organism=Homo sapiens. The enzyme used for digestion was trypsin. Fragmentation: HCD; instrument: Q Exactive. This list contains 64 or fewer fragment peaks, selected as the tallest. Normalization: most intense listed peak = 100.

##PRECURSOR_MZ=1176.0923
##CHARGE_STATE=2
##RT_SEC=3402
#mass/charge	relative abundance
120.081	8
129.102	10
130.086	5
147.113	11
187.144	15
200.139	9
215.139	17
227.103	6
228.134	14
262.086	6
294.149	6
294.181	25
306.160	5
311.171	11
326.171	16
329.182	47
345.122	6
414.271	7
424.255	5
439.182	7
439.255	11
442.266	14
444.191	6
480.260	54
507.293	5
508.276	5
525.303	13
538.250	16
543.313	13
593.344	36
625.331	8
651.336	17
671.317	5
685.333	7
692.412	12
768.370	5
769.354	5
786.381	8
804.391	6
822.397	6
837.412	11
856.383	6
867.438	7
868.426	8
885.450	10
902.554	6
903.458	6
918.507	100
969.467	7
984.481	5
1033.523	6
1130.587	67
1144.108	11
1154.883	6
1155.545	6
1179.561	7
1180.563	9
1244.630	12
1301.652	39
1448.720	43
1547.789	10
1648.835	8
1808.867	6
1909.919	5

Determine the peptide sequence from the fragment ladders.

The 2+ precursor ion, m/z 1176.0923, has neutral mass 2350.170 Da.

In the y series, reading runs from the C-terminus and begins at water plus a proton (19.018):
y1 147.113: +128.095 = K
y2 294.181: +147.068 = F
y3 480.260: +186.079 = W
y4 593.344: +113.084 = L/I
y5 692.412: +99.068 = V
y7 918.507: +226.095 = a gap (could be E + P, in either order)
y9 1130.587: +212.080 = a gap (could be D + P, in either order)
y10 1244.630: +114.043 = N
y11 1301.652: +57.022 = G
y12 1448.720: +147.068 = F
y13 1547.789: +99.069 = V
y14 1648.835: +101.046 = T
y15 1808.867: +160.032 = C(+57.02)
y16 1909.919: +101.052 = T
Last y ion to whole peptide (MH+): 441.26 = residues left unassigned

With a proton (1.007) as the starting point, the b ladder from the N-terminus reads:
b2 215.139: +214.132 = a gap (could be L/I + T, in either order)
b3 329.182: +114.043 = N
b4 442.266: +113.084 = L/I
b5 543.313: +101.047 = T
b7 804.391: +261.078 = a gap (could be C(+57.02) + T, or M(+15.99) + N, in either order)
b8 903.458: +99.067 = V

What the steps support is [214.132 Da]NLTC[Carbamidomethyl]TVFGN[212.080 Da][226.095 Da]VLWFK; they leave the rest open. Any L could be I.

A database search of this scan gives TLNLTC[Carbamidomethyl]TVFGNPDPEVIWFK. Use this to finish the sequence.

214.132 Da is TL, whose residues add up to 214.132.
212.080 Da is PD, whose residues add up to 212.080.
226.095 Da is PE, whose residues add up to 226.095.
Whole peptide: calculated 2350.167 Da, measured 2350.170.

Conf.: 0.99
Assigned peaks:
m/z 120.081: immonium F
m/z 129.102: y1-H2O
m/z 130.086: y1-NH3
m/z 147.113: y1
m/z 187.144: a2
m/z 200.139: LN-CO internal
m/z 215.139: b2
m/z 227.103: PE internal
m/z 228.134: LN internal
m/z 262.086: TC[Carbamidomethyl] internal
m/z 294.181: y2
m/z 311.171: b3-H2O
m/z 326.171: PEV internal
m/z 329.182: b3
m/z 414.271: a4
m/z 424.255: b4-H2O
m/z 439.182: PDPE internal
m/z 439.255: PEVI internal
m/z 442.266: b4
m/z 480.260: y3
m/z 525.303: b5-H2O
m/z 538.250: PDPEV internal
m/z 543.313: b5
m/z 593.344: y4
m/z 625.331: PEVIW internal
m/z 651.336: y11^2
m/z 685.333: b6-H2O
m/z 692.412: y5
m/z 786.381: b7-H2O
m/z 804.391: b7
m/z 885.450: b8-H2O
m/z 903.458: b8
m/z 918.507: y7
m/z 1130.587: y9
m/z 1244.630: y10
m/z 1301.652: y11
m/z 1448.720: y12
m/z 1547.789: y13
m/z 1648.835: y14
m/z 1808.867: y15
m/z 1909.919: y16